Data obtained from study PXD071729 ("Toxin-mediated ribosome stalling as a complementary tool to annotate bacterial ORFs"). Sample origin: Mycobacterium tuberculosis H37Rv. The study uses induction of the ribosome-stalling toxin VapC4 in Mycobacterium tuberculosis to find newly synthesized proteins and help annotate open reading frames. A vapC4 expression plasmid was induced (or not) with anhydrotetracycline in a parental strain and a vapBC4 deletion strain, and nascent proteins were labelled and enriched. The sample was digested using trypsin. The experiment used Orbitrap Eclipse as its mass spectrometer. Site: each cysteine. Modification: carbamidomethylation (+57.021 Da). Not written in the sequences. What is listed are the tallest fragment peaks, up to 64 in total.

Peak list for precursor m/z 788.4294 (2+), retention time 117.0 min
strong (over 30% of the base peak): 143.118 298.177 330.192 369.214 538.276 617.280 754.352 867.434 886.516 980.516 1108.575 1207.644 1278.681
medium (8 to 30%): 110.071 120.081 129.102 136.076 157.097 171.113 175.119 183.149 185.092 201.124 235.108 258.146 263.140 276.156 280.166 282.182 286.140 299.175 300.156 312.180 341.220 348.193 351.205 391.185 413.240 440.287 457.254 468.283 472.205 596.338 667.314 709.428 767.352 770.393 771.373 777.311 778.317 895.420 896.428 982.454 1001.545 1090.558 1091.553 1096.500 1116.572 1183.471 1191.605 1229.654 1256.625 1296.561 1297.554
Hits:
1) SPIAVQIISEPEHR, secure, 99%
Modifications: none | Calculated mass: 1574.8417 Da | Error: +1.6 ppm | Cleavages seen: 11 of 13
Peak assignments:
Imm-H 110.071
a(2) 157.097
y(1) 175.119
b(2) 185.092
internal-IS 201.124
b(3)-H2O 280.166
internal-PIA 282.182
b(3) 298.177
internal-AVQ 299.175
y(2) 312.180
a(4) 341.220
b(4)-H2O 351.205
b(4) 369.214
a(5) 440.287
b(5) 468.283
y(4) 538.276
b(6) 596.338
y(5) 667.314
b(7) 709.428
y(6) 754.352
y(7) 867.434
y(8) 980.516
y(9)-H2O 1090.558
y(9)-NH3 1091.553
y(9) 1108.575
y(10) 1207.644
y(11) 1278.681
Likely co-fragmented peptide: GIDIDDVTHVINYQCPEDEK, 3+, precursor 787.36. Ions: b(2) 171.113, y(2) 276.156, b(3) 286.140, y(3) 391.185, y(5) 617.280, y(6) 777.311